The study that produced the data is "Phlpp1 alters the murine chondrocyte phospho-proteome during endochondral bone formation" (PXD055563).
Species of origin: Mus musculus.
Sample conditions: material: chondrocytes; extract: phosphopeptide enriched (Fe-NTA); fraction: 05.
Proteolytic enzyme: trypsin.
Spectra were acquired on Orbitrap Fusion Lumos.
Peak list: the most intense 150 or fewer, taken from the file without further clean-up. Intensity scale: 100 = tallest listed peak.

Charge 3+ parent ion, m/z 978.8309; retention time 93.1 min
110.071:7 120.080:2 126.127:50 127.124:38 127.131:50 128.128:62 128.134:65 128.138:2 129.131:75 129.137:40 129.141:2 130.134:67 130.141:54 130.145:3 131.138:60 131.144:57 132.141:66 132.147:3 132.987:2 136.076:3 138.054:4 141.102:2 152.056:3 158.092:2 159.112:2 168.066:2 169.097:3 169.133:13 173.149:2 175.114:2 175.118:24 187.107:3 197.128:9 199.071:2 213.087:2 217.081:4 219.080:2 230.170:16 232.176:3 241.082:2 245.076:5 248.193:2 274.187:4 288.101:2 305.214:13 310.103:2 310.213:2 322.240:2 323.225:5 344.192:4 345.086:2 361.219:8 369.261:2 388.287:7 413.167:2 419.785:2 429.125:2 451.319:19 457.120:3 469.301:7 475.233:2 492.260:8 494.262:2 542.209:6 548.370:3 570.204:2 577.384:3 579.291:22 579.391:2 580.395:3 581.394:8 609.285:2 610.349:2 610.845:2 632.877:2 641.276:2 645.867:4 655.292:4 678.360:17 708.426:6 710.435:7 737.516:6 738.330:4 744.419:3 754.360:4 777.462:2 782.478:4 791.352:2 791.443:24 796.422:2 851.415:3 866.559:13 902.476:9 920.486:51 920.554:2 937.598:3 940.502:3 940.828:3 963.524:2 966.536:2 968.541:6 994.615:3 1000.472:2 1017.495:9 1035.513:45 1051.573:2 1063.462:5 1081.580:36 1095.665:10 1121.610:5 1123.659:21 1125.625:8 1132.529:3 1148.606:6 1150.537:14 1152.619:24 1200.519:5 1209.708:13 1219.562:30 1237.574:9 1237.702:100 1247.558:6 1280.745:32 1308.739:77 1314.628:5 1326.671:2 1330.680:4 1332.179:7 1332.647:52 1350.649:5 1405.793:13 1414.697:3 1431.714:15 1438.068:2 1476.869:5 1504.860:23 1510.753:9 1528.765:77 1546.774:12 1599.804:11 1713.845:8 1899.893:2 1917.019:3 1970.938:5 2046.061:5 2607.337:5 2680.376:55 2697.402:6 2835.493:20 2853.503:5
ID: [TMTpro]-K[TMTpro]EAGENAPVLS[Phospho]DDELVSMSVR
Posterior probability: 99%
Close rivals: -
PTMs: a TMTpro tag on the N-terminus, a TMTpro tag on K1 and phosphorylation on S11
Elemental formula: C109[13C]14H207N28[15N]4O45PS
Precursor mass error: +0.2 ppm
Intensity explained: 78%
Bond coverage: 19 of 20
From protein: Transcription factor MafK (Mafk, Q61827)
Species: Mus musculus
Residues the ladder does not order: L10-S11
Assigned peaks: 175.118 [y1] | 274.187 [y2] | 361.219 [y3] | 492.260 [y4] | 579.291 [y5] | 678.360 [y6] | 791.443 [y7] | 920.486 [y8] | 1035.513 [y9] | 1150.537 [y10] | 737.516 [b1] | 369.261 [b1++] | 866.559 [b2] | 937.598 [b3] | 469.301 [b3++] | 994.615 [b4] | 1123.659 [b5] | 1237.702 [b6] | 1308.739 [b7] | 1405.793 [b8] | 1504.860 [b9] | 158.092 [y1-NH3] | 344.192 [y3-NH3] | 475.233 [y4-NH3] | 902.476 [y8-H2O] | 1017.495 [y9-H2O] | 1132.529 [y10-H2O] | 1219.562 [y11-H3PO4] | 1332.647 [y12-H3PO4] | 1431.714 [y13-H3PO4] | 1528.765 [y14-H3PO4] | 1599.804 [y15-H3PO4] | 1713.845 [y16-H3PO4] | 1970.938 [y19-H3PO4] | 610.349 [b6-H2O++] | 645.867 [b7-H2O++] | 744.419 [b9-NH3++] | 1917.019 [b13-H3PO4] | 2046.061 [b14-H3PO4] | 1095.665 [a5] | 1209.708 [a6] | 1280.745 [a7] | 1476.869 [a9] | 141.102 [int. AP-CO] | 159.112 [int. VS-CO] | 169.097 [int. AP] | 169.133 [int. PV-CO] | 187.107 [int. VS] | 197.128 [int. PV] | 217.081 [int. DE-CO] | 219.080 [int. SM] | 245.076 [int. DE] | 310.213 [int. PVL] | 305.214 [cleaved tag] | 126.127 [tag reporter] | 127.124 [tag reporter] | 127.131 [tag reporter] | 128.128 [tag reporter] | 128.134 [tag reporter] | 128.138 [tag reporter] | 129.131 [tag reporter] | 129.137 [tag reporter] | 129.141 [tag reporter] | 130.134 [tag reporter] | 130.141 [tag reporter] | 130.145 [tag reporter] | 131.138 [tag reporter] | 131.144 [tag reporter] | 132.141 [tag reporter] | 132.147 [tag reporter]